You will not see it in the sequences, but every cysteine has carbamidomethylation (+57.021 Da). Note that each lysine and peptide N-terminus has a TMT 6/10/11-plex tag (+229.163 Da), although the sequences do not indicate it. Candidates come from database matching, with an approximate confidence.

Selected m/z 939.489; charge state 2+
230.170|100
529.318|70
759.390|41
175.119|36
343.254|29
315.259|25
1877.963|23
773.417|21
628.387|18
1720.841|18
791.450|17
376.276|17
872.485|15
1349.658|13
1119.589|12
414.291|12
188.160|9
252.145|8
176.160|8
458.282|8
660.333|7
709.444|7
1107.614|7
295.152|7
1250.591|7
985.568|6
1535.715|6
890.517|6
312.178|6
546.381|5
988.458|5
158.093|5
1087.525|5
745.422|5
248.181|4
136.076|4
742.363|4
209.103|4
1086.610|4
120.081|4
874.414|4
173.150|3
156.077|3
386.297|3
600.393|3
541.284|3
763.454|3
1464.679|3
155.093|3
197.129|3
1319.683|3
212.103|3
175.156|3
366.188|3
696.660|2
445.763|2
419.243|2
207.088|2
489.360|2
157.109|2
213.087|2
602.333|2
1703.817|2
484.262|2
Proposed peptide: LGDIYVNDAFGTAHR
Reliability: 98%
Calculated mass: 1876.9635 Da
Bonds covered: 10 of 14
Order taken from the database: G2-I4, A9-F10, T12-A13
Assigned peaks:
imm(F) 120.081
imm(Y) 136.076
y1-H2O 157.109
y1-NH3 158.093
y1 175.119
whole tag 230.170
y2-NH3 295.152
y2 312.178
a1 315.259
b1 343.254
y3-NH3 366.188
y4 484.262
y5 541.284
a4 600.393
b4 628.387
y7-NH3 742.363
y7 759.390
a5 763.454
b5 791.450
y8 874.414
b6 890.517
y9 988.458
y10 1087.525
b8 1119.589
y11 1250.591
b10-H2O 1319.683
y14 1535.715
precursor 1877.963

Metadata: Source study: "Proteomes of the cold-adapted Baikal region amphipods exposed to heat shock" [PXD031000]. The sample: organism: Eulimnogammarus verrucosus; material: whole body; mixed conditions: heat shock (24.6 °C, 24 h), control 6 °C before and after exposition, pooled reference. Digest: trypsin. Run on Q Exactive. Fragment m/z values are singly charged equivalents where a charge could be assigned, and as recorded otherwise.